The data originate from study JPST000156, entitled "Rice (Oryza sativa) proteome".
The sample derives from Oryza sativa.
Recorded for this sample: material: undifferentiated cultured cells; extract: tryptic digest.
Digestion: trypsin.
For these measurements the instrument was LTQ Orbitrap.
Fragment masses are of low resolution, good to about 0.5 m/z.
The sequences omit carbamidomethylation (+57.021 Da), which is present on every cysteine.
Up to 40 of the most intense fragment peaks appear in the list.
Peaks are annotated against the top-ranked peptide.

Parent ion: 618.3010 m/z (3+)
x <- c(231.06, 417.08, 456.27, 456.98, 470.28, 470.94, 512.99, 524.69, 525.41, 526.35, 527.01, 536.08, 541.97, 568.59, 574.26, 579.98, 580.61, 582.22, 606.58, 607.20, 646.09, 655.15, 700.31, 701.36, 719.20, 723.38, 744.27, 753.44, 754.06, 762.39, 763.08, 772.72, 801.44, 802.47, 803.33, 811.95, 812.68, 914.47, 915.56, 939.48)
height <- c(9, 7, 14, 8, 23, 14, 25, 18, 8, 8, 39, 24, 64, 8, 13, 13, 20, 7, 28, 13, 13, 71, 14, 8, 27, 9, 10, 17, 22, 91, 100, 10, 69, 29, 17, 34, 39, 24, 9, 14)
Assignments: 700.31 = y6; 801.44 = y7; 914.47 = y8; 526.35 = y9++; 606.58 = y10++; 655.15 = y11++; 719.20 = y12++; 762.39 = y13++; 811.95 = y14++; 541.97 = y14+++; 231.06 = b2; 417.08 = b4; 939.48 = b8; 470.28 = b8++; 527.01 = b9++; 744.27 = b13++; 772.72 = b14++; 753.44 = y13-H2O++; 701.36 = y6 isotope; 915.56 = y8 isotope
Hits:
  DDVSKPCHLTSFVGYK: 99%
Chemical formula: C82H125N21O26S | Theoretical neutral mass: 1851.8825 Da | Precursor error: -0.7 ppm | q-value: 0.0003 | Organism: Oryza sativa | Measured neutral mass: 1851.881 Da